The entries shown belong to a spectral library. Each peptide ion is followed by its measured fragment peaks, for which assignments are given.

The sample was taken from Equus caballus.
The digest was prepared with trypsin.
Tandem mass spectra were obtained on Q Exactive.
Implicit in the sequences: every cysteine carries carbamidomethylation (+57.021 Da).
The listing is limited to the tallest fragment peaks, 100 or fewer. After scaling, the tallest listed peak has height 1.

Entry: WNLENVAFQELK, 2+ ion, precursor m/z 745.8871
130.065;0.259
130.086;0.074 <y1-17>
132.081;0.143
136.076;0.141
147.113;0.161 <y1>
159.092;1.000 <immonium W>
167.056;0.099
170.060;0.384
173.129;0.071
175.119;0.294
183.113;0.068
187.087;0.081
200.139;0.071 <int(NL-28)>
201.123;0.106
203.139;0.119
214.098;0.370
216.099;0.093
220.468;0.043
228.134;0.044 <int(NL)>
243.117;0.136
256.109;0.074
258.109;0.082 <int(QE)>
260.197;0.139 <y2>
268.166;0.075
271.144;0.116
276.135;0.101 <int(FQ)>
284.103;0.510 <b2-17>
299.062;0.102
301.059;0.146
301.130;0.357 <b2>
338.145;0.123
352.166;0.150
357.177;0.090 <int(NLE)>
361.026;0.099
366.141;0.163
366.202;0.161
368.161;0.095
371.229;0.115 <y3-18>
389.240;0.070 <y3>
405.177;0.084 <int(FQE)>
476.214;0.100 <int(AFQE)>
500.272;0.079 <y4-17>
517.299;0.071 <y4>
565.272;0.111
664.368;0.151 <y5>
678.357;0.117
735.406;0.225 <y6>
834.472;0.065 <y7>
948.514;0.105 <y8>
1077.549;0.091 <y9>
1190.641;0.068 <y10>
P(correct): 0.99

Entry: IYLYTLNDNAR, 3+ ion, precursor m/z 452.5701
136.076;1.000 <immonium Y>
147.113;0.020
158.092;0.126 <y1-17>
175.119;0.329 <y1>
177.102;0.350
185.165;0.076
187.144;0.081 <int(TL-28)>
205.097;0.233
213.160;0.032
215.139;0.062 <int(TL)>
229.130;0.060 <y2-17>
230.077;0.086 <int(ND)>
246.156;0.113 <y2>
247.108;0.081 <int(YT-18)>
249.160;0.611 <a2>
265.119;0.086 <int(YT)>
272.136;0.045
277.155;0.516 <b2>
304.165;0.046
333.180;0.032
343.172;0.059 <y3-17>
345.220;0.048
360.197;0.403 <y3>
378.202;0.061 <int(LYT)>
390.238;0.081 <b3>
402.247;0.040
475.226;0.159 <y4>
489.278;0.218
523.256;0.067
531.303;0.060
555.215;0.021
572.242;0.189 <y5-17>
589.269;0.323 <y5>
600.238;0.055
602.362;0.248
644.387;0.054
701.431;0.140
702.354;0.043 <y6>
803.399;0.050 <y7>
P(correct): 0.99